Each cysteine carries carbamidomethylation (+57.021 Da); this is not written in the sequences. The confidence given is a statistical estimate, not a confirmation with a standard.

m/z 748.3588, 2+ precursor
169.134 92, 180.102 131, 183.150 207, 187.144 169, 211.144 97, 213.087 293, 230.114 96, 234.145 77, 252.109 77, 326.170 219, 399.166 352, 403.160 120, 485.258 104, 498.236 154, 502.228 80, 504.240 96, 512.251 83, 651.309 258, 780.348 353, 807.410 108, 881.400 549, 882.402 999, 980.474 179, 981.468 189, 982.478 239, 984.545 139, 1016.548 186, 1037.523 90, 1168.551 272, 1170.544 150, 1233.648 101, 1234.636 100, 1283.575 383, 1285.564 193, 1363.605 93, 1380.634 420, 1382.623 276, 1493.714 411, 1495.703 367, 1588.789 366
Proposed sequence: LPDW(+3.99)VTEFNNEK (90%)
Formula: C67H98N16O23
Theoretical neutral mass: 1494.6991 Da
Share of listed intensity explained: 37%
Cleavages seen: 8 of 11
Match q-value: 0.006
From protein: Predicted pyrophosphatase or phosphodiesterase, AlkP superfamily (SAMN05444388_102662, A0A1M5JRF8)
Protein positions: 189-200
Taxon: Flavobacterium johnsoniae
Annotated peaks:
169.134 92 "n/a", 180.102 131 "n/a", 183.150 207 "a2", 187.144 169 "n/a", 211.144 97 "b2", 213.087 293 "n/a", 230.114 96 "n/a", 234.145 77 "n/a", 252.109 77 "n/a", 326.170 219 "b3", 399.166 352 "n/a", 403.160 120 "int(PDW(+3.99))", 485.258 104 "n/a", 498.236 154 "b4-H2O", 502.228 80 "int(PDW(+3.99)V)", 504.240 96 "y4", 512.251 83 "n/a", 651.309 258 "y5", 780.348 353 "y6", 807.410 108 "n/a", 881.400 549 "y7", 882.402 999 "n/a", 980.474 179 "y8", 981.468 189 "n/a", 982.478 239 "n/a", 984.545 139 "n/a", 1016.548 186 "n/a", 1037.523 90 "n/a", 1168.551 272 "n/a", 1170.544 150 "y9", 1233.648 101 "n/a", 1234.636 100 "n/a", 1283.575 383 "n/a", 1285.564 193 "y10", 1363.605 93 "n/a", 1380.634 420 "n/a", 1382.623 276 "y11", 1493.714 411 "n/a", 1495.703 367 "p", 1588.789 366 "n/a"

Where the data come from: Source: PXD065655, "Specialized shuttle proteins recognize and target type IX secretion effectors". The analysed material came from Flavobacterium johnsoniae. Conditions of this sample: strain: CJ1827 (streptomycin-resistant derivative of ATCC 17061); material: cell lysate; medium: Casitone Yeast Extract (CYE); extract: anti-GFP co-immunoprecipitation after DSSO cross-linking. For digestion, trypsin was used. For these measurements the instrument was Q Exactive Plus. Multiply charged fragments may be listed at their singly charged m/z, since the data were charge-deconvoluted.